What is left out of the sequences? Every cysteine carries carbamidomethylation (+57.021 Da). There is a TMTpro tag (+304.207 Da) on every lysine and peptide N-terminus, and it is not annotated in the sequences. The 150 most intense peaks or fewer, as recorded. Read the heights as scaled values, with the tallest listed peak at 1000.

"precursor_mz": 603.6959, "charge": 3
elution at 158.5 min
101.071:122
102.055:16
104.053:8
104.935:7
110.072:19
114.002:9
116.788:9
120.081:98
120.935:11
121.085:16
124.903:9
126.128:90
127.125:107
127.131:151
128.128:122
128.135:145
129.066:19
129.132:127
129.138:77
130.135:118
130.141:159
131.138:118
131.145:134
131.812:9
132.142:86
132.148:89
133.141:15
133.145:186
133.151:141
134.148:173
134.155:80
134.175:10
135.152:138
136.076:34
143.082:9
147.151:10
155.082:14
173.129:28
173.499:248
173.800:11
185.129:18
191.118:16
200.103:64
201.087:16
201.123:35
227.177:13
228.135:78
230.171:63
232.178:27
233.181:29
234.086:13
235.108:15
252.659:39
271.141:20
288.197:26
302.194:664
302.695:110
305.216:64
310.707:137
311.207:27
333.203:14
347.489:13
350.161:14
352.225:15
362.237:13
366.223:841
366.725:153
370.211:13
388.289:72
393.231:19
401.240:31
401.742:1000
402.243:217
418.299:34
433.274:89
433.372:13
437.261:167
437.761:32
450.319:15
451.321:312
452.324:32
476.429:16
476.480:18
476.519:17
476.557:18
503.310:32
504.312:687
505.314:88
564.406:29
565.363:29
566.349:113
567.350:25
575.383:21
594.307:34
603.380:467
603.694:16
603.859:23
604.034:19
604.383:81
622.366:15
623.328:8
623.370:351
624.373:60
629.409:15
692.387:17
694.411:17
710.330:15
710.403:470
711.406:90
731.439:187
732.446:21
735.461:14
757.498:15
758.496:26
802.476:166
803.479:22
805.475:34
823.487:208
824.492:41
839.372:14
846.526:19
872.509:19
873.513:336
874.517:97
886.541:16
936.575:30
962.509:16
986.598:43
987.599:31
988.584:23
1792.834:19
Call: GAAVQAAILSGDK
Est. probability: 0.99
Chemical formula: C67[13C]14H139N17[15N]4O24
Monoisotopic mass: 1808.0653 Da
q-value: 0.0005
Peptide ends: one end was not made by the enzyme
Order not shown by the fragments: V4-Q5
Peaks accounted for: y1+ at 451.321; y2+ at 566.349; y3+ at 623.370; y4+ at 710.403; y5+ at 823.487; y6+ at 936.575; b1+ at 362.237; b2+ at 433.274; b3+ at 504.312; b5+ at 731.439; b6+ at 802.476; b7+ at 873.513; b8+ at 986.598; y4-H2O+ at 692.387; y5-H2O+ at 805.475; parent+++ at 603.694; int. QAA at 271.141; int. AAVQ at 370.211; immonium Q at 101.071; intact tag at 305.216; reporter ion at 126.128; reporter ion at 127.125; reporter ion at 127.131; reporter ion at 128.128; reporter ion at 128.135; reporter ion at 129.132; reporter ion at 129.138; reporter ion at 130.135; reporter ion at 130.141; reporter ion at 131.138; reporter ion at 131.145; reporter ion at 132.142; reporter ion at 132.148; reporter ion at 133.141; reporter ion at 133.145; reporter ion at 133.151; reporter ion at 134.148; reporter ion at 134.155; reporter ion at 135.152; y1+ M+1 at 452.324; b3+ M+1 at 505.314; y2+ M+1 at 567.350; parent+++ M+1 at 604.034; y3+ M+1 at 624.373; y4+ M+1 at 711.406; b5+ M+1 at 732.446; b6+ M+1 at 803.479; y5+ M+1 at 824.492; b7+ M+1 at 874.517; b8+ M+1 at 987.599

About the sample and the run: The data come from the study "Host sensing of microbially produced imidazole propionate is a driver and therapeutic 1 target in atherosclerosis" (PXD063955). Organism(s): Mus musculus. Enzymatic digestion was performed using trypsin. Fragmentation was carried out by HCD, with Orbitrap Fusion as the instrument.